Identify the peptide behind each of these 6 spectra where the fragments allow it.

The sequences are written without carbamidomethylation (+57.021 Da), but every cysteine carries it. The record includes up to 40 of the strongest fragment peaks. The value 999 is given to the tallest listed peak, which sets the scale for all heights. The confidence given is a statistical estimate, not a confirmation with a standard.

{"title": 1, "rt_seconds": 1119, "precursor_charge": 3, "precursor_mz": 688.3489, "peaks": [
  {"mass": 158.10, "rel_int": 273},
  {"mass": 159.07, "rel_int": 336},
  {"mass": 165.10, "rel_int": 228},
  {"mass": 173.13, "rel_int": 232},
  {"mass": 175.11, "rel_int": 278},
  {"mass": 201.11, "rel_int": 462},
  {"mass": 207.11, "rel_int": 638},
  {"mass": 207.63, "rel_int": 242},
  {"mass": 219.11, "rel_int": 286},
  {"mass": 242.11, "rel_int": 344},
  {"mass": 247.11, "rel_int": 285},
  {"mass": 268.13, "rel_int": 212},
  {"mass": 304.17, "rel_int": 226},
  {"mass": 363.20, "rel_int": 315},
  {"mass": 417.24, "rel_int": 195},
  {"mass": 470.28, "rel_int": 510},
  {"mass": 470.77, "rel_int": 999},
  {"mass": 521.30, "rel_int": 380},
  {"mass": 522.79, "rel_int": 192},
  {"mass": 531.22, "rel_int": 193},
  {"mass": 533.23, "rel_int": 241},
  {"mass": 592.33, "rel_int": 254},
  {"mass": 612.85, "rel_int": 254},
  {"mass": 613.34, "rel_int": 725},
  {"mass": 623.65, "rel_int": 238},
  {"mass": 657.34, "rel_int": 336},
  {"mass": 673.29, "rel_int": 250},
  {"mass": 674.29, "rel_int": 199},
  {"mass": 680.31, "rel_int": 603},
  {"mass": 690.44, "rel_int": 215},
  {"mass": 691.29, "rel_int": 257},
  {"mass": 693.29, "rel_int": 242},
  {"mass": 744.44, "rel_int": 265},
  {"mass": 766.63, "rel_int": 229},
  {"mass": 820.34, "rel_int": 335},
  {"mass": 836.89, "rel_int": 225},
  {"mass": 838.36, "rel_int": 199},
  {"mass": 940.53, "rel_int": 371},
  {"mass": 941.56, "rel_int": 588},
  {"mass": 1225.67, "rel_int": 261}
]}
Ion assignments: b2 (159.07), y8 2+ (470.77), y9 2+ (521.30), internal PYSNA (533.23), y11 2+ (613.34), b7-H2O (673.29), b7-NH3 (674.29), internal PYSNAF (680.31), b7 (691.29), y6 (744.44), b8-H2O (820.34), b8 (838.36), y8 (940.53), y11 (1225.67)
Putative IDs:
- ASPYSNAFPSTPVNELQLK (prob. 0.90)
Calculated mass: 2062.0371 Da
Matched intensity: 41%
Observed mass: 2062.025 Da
Order not shown by the fragments: A1-S2, P3-A7, P9-S10, P12-V13, N14-K19

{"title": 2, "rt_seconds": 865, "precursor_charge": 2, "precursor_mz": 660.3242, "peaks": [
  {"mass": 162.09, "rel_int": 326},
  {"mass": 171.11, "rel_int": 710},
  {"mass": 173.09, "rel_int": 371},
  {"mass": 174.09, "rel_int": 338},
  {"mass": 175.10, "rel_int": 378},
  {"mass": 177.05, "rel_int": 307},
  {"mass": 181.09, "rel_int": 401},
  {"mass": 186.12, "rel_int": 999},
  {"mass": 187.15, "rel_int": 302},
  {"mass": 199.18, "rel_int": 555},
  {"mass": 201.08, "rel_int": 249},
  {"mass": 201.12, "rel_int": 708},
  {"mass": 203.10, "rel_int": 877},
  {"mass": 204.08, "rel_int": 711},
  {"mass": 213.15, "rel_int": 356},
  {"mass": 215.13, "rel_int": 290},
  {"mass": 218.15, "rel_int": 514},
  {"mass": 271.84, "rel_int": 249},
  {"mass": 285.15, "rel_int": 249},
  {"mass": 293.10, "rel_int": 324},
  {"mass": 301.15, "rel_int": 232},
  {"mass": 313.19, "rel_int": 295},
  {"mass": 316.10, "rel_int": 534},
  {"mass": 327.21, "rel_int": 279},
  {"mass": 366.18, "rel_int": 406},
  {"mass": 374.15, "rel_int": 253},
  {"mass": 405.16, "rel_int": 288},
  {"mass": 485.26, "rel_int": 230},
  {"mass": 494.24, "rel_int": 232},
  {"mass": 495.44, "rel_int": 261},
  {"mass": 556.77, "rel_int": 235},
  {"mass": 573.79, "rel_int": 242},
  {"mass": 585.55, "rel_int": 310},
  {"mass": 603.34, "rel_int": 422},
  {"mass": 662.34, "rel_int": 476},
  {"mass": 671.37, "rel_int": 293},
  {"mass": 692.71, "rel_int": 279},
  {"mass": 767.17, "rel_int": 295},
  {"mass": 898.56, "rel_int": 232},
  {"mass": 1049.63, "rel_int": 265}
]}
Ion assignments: b2 (201.12), y6 (603.34)
Putative IDs:
- LSETQGTGKDAGR (prob. 0.60)
- GGGGGGFRGRGGGGGR picked at isotope +1 (prob. 0.05)
- anything else (prob. 0.35)
The fragments do not clearly separate these candidates.
Observed mass: 1318.634 Da

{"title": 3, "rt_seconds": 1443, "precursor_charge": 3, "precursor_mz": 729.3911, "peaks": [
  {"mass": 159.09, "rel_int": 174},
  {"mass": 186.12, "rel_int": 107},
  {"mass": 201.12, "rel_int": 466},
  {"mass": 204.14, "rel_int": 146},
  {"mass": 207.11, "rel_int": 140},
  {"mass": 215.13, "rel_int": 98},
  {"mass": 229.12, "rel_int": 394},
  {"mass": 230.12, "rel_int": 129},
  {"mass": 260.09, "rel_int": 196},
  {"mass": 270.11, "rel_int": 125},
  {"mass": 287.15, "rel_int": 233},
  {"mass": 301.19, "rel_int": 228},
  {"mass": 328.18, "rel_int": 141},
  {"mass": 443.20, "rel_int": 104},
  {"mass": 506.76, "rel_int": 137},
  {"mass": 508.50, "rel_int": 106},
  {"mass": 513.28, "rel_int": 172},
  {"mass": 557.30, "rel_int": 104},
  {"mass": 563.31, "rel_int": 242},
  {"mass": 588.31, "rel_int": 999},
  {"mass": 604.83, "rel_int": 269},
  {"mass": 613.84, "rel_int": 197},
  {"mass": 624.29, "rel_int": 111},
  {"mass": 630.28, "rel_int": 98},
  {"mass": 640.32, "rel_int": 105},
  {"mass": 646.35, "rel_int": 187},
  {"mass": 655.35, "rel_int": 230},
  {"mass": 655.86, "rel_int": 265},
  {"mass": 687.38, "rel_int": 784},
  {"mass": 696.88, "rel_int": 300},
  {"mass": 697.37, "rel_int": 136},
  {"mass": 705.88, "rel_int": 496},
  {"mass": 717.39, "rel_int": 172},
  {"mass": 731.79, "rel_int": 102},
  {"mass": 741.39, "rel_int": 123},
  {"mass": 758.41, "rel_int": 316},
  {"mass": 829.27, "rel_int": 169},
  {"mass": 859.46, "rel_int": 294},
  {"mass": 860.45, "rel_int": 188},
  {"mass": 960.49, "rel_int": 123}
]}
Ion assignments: immonium W (159.09), a2 (201.12), b2 (229.12), b2 isotope (230.12), b3 (328.18), internal VQVW (513.28), y6 (687.38), b6 (741.39)
Putative IDs:
- DLVQVWSLATVATDLCLGPK (prob. 0.90)
Calculated mass: 2185.1453 Da
Matched intensity: 26%
Observed mass: 2185.151 Da
Order not shown by the fragments: D1-L2, Q4-W6, S7-D14, L15-K20

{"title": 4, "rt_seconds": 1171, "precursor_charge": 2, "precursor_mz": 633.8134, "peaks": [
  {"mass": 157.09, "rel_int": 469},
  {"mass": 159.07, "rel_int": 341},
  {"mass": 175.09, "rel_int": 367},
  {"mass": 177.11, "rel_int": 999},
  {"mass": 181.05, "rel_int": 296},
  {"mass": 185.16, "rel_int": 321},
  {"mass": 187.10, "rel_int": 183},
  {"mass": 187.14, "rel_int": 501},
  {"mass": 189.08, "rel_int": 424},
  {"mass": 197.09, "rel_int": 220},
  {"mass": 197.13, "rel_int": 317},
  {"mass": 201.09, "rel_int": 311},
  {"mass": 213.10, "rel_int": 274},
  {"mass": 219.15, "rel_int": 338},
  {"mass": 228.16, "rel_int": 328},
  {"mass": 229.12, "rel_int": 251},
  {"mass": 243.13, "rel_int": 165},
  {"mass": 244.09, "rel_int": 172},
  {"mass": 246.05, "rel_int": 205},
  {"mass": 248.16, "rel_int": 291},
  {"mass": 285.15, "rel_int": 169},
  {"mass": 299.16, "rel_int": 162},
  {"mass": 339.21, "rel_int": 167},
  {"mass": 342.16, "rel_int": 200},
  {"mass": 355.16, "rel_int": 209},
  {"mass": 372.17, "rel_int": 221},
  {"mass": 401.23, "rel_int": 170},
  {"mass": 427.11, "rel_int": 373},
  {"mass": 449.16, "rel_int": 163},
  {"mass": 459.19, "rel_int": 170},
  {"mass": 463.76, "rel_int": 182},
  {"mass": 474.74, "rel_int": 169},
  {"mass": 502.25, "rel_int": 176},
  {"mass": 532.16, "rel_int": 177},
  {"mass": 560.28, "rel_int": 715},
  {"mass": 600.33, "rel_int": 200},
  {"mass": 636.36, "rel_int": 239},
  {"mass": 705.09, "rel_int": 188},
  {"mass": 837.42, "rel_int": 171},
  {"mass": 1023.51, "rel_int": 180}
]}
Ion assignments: b2 (159.07), y9-H2O 2+ (502.25), b6 (560.28)
Putative IDs:
- ASSKADFGLENK (prob. 0.60)
- anything else (prob. 0.40)
Observed mass: 1265.612 Da

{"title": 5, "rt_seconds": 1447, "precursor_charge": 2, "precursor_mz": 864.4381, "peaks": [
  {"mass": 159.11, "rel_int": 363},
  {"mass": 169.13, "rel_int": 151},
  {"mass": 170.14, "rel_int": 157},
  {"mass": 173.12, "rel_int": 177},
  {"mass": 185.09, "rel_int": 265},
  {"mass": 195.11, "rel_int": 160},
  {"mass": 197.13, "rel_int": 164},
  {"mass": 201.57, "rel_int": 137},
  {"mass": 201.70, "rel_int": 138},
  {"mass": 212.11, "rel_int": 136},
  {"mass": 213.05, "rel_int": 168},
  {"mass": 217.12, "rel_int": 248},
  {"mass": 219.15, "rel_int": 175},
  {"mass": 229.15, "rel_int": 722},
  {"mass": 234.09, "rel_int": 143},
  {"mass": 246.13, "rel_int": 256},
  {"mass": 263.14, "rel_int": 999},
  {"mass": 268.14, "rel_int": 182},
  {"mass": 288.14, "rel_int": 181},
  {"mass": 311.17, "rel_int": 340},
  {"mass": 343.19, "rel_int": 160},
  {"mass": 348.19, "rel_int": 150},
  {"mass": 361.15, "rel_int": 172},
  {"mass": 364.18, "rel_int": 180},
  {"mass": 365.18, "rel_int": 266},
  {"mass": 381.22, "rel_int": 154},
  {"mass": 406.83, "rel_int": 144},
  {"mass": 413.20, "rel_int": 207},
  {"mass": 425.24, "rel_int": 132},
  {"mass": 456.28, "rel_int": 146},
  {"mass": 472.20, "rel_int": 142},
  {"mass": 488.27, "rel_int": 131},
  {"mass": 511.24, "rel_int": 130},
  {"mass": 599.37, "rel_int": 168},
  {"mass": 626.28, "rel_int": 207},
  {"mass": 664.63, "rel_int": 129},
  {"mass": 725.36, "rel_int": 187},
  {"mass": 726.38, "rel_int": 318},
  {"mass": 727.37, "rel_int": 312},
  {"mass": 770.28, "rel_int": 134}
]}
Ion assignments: no assignments
Putative IDs: unidentified
Observed mass: 1726.862 Da

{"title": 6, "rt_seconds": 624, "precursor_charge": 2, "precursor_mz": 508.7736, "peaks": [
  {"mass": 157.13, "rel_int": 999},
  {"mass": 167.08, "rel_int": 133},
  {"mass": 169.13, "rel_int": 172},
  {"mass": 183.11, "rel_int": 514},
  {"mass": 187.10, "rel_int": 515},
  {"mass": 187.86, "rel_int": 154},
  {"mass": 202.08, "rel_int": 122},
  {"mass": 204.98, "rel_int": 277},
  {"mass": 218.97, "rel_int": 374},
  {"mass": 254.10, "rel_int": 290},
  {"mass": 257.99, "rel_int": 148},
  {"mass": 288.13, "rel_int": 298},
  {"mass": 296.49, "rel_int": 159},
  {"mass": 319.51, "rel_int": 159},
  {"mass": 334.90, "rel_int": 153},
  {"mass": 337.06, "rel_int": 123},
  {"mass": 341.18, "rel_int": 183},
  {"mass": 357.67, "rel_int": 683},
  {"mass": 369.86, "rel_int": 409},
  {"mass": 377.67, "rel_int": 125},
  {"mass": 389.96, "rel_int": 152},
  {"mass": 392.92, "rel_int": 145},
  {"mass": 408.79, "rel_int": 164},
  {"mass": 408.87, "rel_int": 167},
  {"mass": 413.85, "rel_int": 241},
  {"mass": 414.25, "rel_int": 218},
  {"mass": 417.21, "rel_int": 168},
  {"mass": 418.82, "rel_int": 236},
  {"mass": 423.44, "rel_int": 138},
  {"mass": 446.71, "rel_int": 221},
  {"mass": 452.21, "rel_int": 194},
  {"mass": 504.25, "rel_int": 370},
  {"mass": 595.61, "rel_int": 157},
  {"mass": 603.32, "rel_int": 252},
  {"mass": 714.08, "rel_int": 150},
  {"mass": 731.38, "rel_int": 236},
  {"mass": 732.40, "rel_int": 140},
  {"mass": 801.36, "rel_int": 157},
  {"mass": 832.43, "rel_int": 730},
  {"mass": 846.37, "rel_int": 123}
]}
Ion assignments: b4 (414.25), y3 (417.21), y4 (504.25), y5 (603.32)
Putative IDs:
- IKGDVSNQR (prob. 0.80)
- anything else (prob. 0.20)
Observed mass: 1015.533 Da

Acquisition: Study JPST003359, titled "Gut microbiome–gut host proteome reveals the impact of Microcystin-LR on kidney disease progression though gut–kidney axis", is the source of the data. Digestion protease: trypsin.